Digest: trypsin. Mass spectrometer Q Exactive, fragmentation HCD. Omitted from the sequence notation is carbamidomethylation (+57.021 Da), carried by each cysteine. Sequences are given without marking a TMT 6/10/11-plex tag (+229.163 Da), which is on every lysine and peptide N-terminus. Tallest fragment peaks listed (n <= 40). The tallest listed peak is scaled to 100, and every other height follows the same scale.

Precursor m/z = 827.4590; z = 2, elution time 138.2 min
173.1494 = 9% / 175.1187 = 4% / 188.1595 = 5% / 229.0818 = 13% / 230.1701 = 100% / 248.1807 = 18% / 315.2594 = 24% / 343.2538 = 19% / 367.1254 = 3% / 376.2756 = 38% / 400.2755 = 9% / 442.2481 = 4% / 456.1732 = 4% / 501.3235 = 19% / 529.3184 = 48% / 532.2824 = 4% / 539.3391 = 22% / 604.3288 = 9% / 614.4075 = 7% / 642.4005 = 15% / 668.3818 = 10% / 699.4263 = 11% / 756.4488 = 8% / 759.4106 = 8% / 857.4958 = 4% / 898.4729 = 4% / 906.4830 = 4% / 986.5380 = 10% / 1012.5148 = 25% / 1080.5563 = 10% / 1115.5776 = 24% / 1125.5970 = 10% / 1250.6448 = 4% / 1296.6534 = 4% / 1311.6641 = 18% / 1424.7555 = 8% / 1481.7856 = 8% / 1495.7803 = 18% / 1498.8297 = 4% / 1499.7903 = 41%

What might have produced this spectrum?
LGEIGGTEEYK (prob. 0.99)

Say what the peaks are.
230.1701: whole tag
315.2594: a1+
343.2538: b1+
376.2756: y1+
400.2755: b2+
501.3235: a3+
529.3184: b3+
539.3391: y2+
614.4075: a4+
642.4005: b4+
668.3818: y3+
699.4263: b5+
756.4488: b6+
857.4958: b7+
898.4729: y5+
986.5380: b8+
1012.5148: y7+
1115.5776: b9+
1125.5970: y8+
1311.6641: y10+

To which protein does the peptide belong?
ATP-citrate synthase (ACLY, P53396), residues 716 to 726.